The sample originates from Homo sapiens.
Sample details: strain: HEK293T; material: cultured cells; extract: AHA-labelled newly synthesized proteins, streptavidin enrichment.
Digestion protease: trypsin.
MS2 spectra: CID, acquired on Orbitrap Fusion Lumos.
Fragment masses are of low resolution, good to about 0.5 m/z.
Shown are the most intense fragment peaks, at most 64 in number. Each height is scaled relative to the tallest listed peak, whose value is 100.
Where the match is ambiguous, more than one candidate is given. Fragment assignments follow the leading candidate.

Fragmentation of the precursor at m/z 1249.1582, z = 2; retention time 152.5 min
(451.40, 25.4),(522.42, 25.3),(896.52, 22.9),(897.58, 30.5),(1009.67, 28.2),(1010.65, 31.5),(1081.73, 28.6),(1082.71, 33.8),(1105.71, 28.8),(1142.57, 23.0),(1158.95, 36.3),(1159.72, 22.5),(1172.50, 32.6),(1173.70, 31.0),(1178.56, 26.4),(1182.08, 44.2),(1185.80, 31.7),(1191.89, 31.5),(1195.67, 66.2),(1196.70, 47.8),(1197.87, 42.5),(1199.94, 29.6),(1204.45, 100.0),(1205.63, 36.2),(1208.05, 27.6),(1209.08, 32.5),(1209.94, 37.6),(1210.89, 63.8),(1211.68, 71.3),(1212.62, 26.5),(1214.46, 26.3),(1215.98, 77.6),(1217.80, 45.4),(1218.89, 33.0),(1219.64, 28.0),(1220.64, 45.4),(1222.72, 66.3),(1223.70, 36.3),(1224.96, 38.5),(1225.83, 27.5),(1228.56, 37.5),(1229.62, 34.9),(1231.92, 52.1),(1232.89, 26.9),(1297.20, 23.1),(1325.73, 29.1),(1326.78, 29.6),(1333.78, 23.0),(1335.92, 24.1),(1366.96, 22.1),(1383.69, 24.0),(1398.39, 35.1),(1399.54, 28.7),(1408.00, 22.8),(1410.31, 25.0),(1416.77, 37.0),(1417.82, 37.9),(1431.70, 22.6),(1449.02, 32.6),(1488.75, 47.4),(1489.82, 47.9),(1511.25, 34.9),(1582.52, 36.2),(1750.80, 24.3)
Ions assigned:
  451.40 y1
  522.42 y2
  1081.73 y7
  1196.70 y8
  1325.73 y9
  1488.75 y10
  896.52 b4
  1009.67 b5
  1172.50 b6
  1416.77 b8
  1178.56 y8-H2O
  1197.87 y8 13C
  1326.78 y9 13C
  1417.82 b8 13C
  1489.82 y10 13C
Peptide: [+304.2071]-YWELIYEDSMDLIAK[+304.2071], probability 0.90
Modified residues: a TMTpro tag on the N-terminus and a TMTpro tag on K15; Formula: C104[13C]14H179N19[15N]4O33S; Calculated mass: 2496.3107 Da; Precursor error: -3.6 ppm; Intensity explained: 22%; Backbone bonds with an ion: 7 of 14; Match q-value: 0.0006; Protein: Citrate synthase, mitochondrial (CS, O75390); Species: Homo sapiens